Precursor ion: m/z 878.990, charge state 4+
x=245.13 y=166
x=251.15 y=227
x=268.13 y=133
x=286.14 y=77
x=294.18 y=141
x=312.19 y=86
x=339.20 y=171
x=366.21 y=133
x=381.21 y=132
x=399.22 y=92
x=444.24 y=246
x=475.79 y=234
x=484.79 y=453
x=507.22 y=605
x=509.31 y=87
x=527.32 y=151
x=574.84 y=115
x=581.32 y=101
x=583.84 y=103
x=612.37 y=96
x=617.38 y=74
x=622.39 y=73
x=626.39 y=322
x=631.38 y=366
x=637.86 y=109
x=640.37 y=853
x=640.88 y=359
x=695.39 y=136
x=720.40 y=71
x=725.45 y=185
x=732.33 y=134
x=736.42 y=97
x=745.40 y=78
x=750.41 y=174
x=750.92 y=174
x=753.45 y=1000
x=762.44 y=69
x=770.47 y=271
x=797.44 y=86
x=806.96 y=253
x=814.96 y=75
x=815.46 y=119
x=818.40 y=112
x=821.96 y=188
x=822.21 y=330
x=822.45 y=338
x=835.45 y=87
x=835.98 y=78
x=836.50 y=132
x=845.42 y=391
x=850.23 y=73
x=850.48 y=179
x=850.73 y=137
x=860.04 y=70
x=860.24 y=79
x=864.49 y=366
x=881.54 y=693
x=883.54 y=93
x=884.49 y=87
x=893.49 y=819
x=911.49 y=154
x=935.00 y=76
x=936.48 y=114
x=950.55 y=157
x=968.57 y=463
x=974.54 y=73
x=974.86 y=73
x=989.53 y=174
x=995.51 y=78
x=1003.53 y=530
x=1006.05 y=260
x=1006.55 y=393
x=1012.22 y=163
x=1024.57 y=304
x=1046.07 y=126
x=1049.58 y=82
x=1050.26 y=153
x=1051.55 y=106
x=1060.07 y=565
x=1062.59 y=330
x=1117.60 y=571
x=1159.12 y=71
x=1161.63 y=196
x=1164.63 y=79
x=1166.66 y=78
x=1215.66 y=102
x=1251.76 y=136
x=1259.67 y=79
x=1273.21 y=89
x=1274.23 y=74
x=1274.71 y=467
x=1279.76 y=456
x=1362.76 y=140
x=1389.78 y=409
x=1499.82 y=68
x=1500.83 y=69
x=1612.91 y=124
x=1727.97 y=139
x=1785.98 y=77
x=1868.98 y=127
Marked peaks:
366.21,y3 +HLP
1051.55,y9
1164.63,y10 +L
1389.78,y12 +PK
695.39,y12++
1727.97,y15 +PQI
864.49,y15++
1117.60,y19++
745.40,y19+++
444.24,b4
753.45,b7 +PVL
881.54,b8 +K
968.57,b9 +S
484.79,b9++
583.84,b11++ +PT
1279.76,b12 +I
762.44,b14++ +PF
835.98,b15++ +F
1785.98,b16 +D
893.49,b16++
1006.05,b18++ +PQ
1062.59,b19++ +I
1012.22,b27+++
1274.71,y11-H2O
637.86,y11-H2O++
1612.91,y14-H2O
806.96,y14-H2O++
1060.07,y18-H2O++
1215.66,y21-H2O++
736.42,b7-NH3
475.79,b9-H2O++
574.84,b11-H2O++
631.38,b12-H2O++
884.49,b16-H2O++
725.45,a7
1251.76,a12
245.13,PF internal
251.15,LH internal
268.13,SPT-H2O internal
286.14,SPT internal
294.18,PTI-H2O internal
312.19,PTI internal
339.20,PQI internal
399.22,SPTI internal
507.22,PFFD internal
622.39,PVLKSP internal
732.33,PFFDPQ internal
1006.55,b18++ isotope
First choice: GRVMPVLKSPTIPFFDPQIPKLTDLENLHLP
Confidence: 99%
Mods: none; Calculated monoisotopic mass: 3511.9265 Da; Intensity explained: 59%; From protein: Beta-casein (CSN2, P05814); Location: 112-142; Protein's organism: Homo sapiens; Order not fixed by the main ion series: G1-M4, P5-L7, P10-T11, P13-F14, P17-Q18, P20-K21, T23-N27, H29-P31

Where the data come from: The sample derives from Homo sapiens. The sample: material: breast milk. Ions fragmented via HCD.